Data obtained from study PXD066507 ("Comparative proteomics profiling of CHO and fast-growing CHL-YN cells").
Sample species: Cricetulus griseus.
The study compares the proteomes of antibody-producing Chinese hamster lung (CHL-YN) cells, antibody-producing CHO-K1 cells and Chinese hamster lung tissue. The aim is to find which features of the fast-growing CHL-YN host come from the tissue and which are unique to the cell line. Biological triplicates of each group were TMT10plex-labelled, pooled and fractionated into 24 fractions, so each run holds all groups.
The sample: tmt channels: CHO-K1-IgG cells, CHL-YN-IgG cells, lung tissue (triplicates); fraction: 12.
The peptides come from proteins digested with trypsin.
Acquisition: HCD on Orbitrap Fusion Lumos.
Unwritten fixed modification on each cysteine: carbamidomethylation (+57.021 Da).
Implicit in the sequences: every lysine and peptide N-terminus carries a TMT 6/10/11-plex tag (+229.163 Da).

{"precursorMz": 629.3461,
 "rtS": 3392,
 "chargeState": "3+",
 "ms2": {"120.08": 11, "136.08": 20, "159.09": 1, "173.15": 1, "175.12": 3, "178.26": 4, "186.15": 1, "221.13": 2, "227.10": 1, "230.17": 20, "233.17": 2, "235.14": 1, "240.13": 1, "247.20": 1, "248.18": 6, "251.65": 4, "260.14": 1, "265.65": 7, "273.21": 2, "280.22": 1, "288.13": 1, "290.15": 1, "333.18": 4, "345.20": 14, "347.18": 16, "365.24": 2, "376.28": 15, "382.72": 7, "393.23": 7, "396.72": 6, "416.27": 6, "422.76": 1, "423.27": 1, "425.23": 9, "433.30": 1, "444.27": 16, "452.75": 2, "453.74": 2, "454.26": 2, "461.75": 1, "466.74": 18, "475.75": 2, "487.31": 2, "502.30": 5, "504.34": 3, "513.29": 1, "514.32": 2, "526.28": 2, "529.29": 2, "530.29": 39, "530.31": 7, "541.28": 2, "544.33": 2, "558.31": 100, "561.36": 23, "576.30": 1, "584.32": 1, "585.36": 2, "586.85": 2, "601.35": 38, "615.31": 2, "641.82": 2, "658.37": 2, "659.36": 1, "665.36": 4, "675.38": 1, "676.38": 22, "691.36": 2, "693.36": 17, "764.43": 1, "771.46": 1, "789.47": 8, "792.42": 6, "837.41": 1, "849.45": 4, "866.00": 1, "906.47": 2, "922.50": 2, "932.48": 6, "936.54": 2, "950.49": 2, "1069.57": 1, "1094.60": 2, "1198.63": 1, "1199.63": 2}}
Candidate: YHYVGTFLDGQK
Probability: 99%
Modified residues: only the fixed ones; Elemental formula: C83[13C]8H134N18[15N]2O23; Monoisotopic mass: 1885.0140 Da; Intensity explained: 52%; Bond coverage: 11 of 11; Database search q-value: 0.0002
Identified fragments: {"immonium F": 120.08, "immonium Y": 136.08, "intact tag": 230.17, "b2++": 265.65, "b3++": 347.18, "a1": 365.24, "y1": 376.28, "b1": 393.23, "b4++": 396.72, "b5++": 425.23, "b6-H2O++": 466.74, "b6++": 475.75, "y2-NH3": 487.31, "a2": 502.30, "y2": 504.34, "b2": 530.29, "y3-NH3": 544.33, "y3": 561.36, "y4-H2O": 658.37, "y4-NH3": 659.36, "a3": 665.36, "y4": 676.38, "b3": 693.36, "a4": 764.43, "y5-H2O": 771.46, "y5": 789.47, "b4": 792.42, "b5": 849.45, "a6": 922.50, "b6-H2O": 932.48, "y6": 936.54, "b6": 950.49, "y8": 1094.60}